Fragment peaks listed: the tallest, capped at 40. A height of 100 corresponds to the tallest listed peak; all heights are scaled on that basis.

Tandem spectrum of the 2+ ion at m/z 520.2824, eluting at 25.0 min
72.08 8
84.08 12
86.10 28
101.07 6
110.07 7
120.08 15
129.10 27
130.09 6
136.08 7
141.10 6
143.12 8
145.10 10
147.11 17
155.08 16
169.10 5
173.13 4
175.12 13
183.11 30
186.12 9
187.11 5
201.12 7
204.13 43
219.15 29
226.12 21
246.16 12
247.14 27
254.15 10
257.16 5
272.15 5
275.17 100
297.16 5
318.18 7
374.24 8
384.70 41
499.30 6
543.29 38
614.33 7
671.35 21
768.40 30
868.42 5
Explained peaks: imm(L/I) at 86.10, a2 at 173.13, y1 at 175.12, b2-H2O at 183.11, b2 at 201.12, internal APG at 226.12, y2 at 246.16, b3-H2O at 254.15, y5^2 at 272.15, internal APGA at 297.16, y8^2 at 384.70, y5 at 543.29, y6 at 614.33, y7 at 671.35, y8 at 768.40
Leading candidate: LSAPGAPAEAR
ID confidence: 99%
Also possible: none
Formula: C44H74N14O15
Calculated monoisotopic mass: 1038.5458 Da
Explained intensity: 41%
Bond coverage: 7 of 10
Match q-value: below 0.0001
Measured neutral mass: 1038.550 Da
Residues whose order the peaks leave open: L1-S2, P7-E9

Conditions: The analysed material came from Streptomyces peucetius subsp. caesius. Digestion protease: trypsin. Acquisition: HCD on Q Exactive HF.